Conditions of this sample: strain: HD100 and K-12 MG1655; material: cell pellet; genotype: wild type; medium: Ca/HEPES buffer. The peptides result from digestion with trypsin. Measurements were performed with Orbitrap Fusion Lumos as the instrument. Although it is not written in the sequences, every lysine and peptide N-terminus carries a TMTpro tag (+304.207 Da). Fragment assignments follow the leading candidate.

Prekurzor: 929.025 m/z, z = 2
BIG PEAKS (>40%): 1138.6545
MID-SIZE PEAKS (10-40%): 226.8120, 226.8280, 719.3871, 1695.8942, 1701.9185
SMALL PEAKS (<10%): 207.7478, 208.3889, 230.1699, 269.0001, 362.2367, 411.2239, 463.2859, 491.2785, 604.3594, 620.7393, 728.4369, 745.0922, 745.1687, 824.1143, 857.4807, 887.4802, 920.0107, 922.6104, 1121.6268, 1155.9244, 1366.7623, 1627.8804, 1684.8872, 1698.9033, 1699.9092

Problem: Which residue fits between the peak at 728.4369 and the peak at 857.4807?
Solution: Here the gap is 129.0438, a match for glutamate (E) with its residue mass of 129.0426.

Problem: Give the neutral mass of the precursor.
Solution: Taking the proton mass 1.00728 off the m/z and then multiplying by 2 gives 1856.035 Da.

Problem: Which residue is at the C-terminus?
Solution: That is arginine (R).

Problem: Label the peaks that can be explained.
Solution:
728.4369 → y7
857.4807 → y8
1138.6545 → y11
1366.7623 → y13
362.2367 → b1
491.2785 → b2
604.3594 → b3
719.3871 → b4
887.4802 → b6
1121.6268 → y11-NH3
463.2859 → a2
920.0107 → parent-H2O^2
411.2239 → internal-PALE

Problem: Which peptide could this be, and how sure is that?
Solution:
* GELDPALENLAAALR	99%

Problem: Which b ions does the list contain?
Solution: b1, b2, b3, b4 and b6.

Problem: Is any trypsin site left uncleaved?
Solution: There are none.

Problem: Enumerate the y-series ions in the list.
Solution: y7, y8, y11 and y13.

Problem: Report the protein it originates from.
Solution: Uncharacterized protein (Bd3599, Q6MHF0), residues 148 to 162.